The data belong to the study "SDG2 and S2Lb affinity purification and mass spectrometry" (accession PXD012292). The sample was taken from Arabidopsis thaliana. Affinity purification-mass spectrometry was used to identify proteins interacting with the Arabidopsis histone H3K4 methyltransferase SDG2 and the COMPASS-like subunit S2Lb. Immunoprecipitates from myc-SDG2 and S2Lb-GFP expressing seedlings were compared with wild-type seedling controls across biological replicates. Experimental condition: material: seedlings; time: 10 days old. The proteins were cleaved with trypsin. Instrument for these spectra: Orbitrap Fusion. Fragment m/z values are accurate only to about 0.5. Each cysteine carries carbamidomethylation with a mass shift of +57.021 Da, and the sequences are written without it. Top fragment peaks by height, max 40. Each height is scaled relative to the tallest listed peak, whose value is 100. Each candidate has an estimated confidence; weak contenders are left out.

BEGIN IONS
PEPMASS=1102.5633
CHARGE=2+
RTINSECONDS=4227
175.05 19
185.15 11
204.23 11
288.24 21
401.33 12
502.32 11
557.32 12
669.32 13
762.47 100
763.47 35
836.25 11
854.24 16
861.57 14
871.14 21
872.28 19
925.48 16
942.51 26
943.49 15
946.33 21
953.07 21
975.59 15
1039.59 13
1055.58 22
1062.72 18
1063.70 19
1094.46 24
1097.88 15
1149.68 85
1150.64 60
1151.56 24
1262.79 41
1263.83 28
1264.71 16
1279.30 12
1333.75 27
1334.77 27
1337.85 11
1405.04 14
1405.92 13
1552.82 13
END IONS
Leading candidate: LAEQDENAAISSNVPYTIIR (very strong)
Mods: none | Molecular formula: C95H154N26O34 | Calculated monoisotopic mass: 2203.1121 Da | Intensity explained: 70% | Bonds covered: 14 of 19 | Order not fixed by the main ion series: L1-A2, Q4-D5, E6-A8, P15-Y16
Peak assignments: 175.05 (y1), 288.24 (y2), 401.33 (y3), 502.32 (y4), 762.47 (y6), 861.57 (y7), 975.59 (y8), 1062.72 (y9), 1149.68 (y10), 1262.79 (y11), 1333.75 (y12), 946.33 (y17 2+), 185.15 (b2), 557.32 (b5), 942.51 (b9), 1055.58 (b10), 669.32 (b6-NH3), 925.48 (b9-NH3), 763.47 (y6 13C), 943.49 (b9 13C), 1150.64 (y10 13C), 1263.83 (y11 13C), 1334.77 (y12 13C)